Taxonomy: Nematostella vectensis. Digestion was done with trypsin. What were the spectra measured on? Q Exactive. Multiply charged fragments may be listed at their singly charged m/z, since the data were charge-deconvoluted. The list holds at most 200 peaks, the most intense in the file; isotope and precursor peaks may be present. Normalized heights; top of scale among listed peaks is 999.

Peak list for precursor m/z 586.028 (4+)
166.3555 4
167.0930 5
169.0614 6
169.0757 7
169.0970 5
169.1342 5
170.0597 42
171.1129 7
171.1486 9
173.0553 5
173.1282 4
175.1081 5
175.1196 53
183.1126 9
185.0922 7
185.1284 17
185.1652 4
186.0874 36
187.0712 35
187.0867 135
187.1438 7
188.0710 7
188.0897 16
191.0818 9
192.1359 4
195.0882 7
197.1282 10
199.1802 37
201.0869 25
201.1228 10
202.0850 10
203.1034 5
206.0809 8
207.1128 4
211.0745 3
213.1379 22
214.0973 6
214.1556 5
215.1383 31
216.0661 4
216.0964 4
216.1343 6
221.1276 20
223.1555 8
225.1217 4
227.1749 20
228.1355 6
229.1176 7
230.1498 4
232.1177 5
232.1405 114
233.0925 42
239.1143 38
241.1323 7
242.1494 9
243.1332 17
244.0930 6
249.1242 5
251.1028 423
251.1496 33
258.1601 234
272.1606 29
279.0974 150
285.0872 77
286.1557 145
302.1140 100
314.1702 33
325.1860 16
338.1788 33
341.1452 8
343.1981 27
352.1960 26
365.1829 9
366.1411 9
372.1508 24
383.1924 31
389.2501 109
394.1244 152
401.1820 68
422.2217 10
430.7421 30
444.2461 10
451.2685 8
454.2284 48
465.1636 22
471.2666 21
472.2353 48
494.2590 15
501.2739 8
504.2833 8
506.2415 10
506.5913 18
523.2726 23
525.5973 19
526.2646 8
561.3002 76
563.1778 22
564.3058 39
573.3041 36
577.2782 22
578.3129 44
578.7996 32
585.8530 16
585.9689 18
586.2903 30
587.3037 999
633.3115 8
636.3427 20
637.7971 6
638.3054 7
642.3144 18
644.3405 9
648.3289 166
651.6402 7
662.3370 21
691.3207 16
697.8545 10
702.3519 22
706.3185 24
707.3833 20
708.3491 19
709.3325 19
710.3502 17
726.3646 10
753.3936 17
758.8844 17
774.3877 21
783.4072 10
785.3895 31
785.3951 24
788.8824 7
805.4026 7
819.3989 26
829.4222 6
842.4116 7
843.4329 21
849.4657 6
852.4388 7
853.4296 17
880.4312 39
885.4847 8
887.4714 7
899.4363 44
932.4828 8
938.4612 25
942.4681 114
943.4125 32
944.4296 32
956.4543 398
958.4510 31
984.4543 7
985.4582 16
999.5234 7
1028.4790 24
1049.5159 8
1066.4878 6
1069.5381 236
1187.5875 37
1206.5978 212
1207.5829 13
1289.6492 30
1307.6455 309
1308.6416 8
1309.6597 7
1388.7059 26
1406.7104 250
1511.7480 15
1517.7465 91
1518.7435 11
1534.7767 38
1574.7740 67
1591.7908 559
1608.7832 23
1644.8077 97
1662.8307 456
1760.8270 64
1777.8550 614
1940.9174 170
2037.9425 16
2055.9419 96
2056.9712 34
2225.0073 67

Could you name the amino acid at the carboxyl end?
Arginine, symbol R.

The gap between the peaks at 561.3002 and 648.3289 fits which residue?
The residue matching the gap of 87.0287 is serine (S), residue mass 87.0320.

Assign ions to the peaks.
167.09 internal GH-CO | 171.11 internal LG | 173.06 internal GD | 173.13 internal VT-CO | 175.12 y1 | 183.11 internal VT-H2O | 186.09 internal GQ | 187.07 internal DA | 187.14 internal IT-CO | 195.09 internal GH | 197.13 internal IT-H2O | 201.12 internal VT | 215.14 internal IT | 223.16 internal HL-CO | 228.14 internal QV | 229.12 internal DI | 239.11 internal TH | 244.09 internal DAG | 251.10 internal DY-CO | 251.15 internal HL | 258.16 a2 | 279.10 internal DY | 286.16 b2 | 302.11 internal WD | 352.20 internal THL | 372.15 internal DAGQ | 389.25 y3 | 394.12 internal DYD | 401.18 b3 | 451.27 internal VTHL | 465.16 internal DYDA | 504.28 y4 | 526.26 y11-H2O++ | 561.30 y5 | 648.33 y6 | 758.88 y15-H2O++ | 785.39 y7 | 842.41 y8 | 880.43 y18-H2O++ | 899.44 y9 | 956.45 y10 | 1028.48 y20++ | 1069.54 y11 | 1206.60 y12 | 1307.65 y13 | 1308.64 y13 isotope | 1388.71 y14-H2O | 1406.71 y14 | 1517.75 y15-NH3 | 1518.74 y15-NH3 isotope | 1534.78 y15 | 1574.77 y16-NH3 | 1591.79 y16 | 1644.81 y17-H2O | 1662.83 y17 | 1760.83 y18-NH3 | 1777.86 y18 | 1940.92 y19 | 2037.94 y20-H2O | 2055.94 y20 | 2225.01 y21-NH3

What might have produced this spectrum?
VWDYDAGQVTHLGGGHSGDITR
Confidence: secure, 99%

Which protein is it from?
Cilia- and flagella-associated protein 52 (NEMVEDRAFT_v1g84810, A7RKM0), residues 572 to 593.

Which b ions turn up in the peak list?
b2 and b3.